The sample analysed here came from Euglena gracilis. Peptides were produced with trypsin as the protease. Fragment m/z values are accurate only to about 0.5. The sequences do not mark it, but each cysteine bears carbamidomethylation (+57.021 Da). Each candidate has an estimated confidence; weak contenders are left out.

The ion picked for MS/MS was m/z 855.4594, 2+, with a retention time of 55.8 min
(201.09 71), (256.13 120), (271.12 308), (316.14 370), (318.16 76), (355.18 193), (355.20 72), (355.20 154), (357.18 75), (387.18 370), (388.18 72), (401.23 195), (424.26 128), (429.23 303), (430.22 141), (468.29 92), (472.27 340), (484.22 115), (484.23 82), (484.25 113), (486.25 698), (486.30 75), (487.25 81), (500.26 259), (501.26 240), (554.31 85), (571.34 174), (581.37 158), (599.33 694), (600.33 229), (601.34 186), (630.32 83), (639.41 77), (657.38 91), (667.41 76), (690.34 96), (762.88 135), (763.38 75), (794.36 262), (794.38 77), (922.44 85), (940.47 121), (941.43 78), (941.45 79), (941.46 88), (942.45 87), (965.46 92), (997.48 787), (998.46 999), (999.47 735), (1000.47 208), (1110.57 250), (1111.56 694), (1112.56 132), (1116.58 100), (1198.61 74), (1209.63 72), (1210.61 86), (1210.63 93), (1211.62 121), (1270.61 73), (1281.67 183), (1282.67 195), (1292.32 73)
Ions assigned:
mz,ion
355.18,y3 +HAK
484.22,y4 +Q[Deamidated]
794.36,y6 +YF
941.46,y7 +F
998.46,y8 +G
1111.56,y9 +L
1210.63,y10 +V
1281.67,y11 +A
763.38,y13++ +MI
316.14,b3 +LAM
429.23,b4 +I
500.26,b5 +A
599.33,b6 +V
201.09,y2-NH3
581.37,b6-H2O
1209.63,b11-NH3
401.23,a4
472.27,a5
571.34,a6
1198.61,a11
600.33,b6 isotope
999.47,y8 isotope
1112.56,y9 isotope
Suggested sequence: LAMIAVLGFYFQ[Deamidated]HAK 0.95
Elemental formula: C83H124N18O19S; Mass error: +1.8 ppm; Intensity explained: 51%; Cleavages seen: 10 of 14; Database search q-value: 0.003; Protein match: Chloroplast light-harvesting complex I protein (Lhca9, A8HPE0)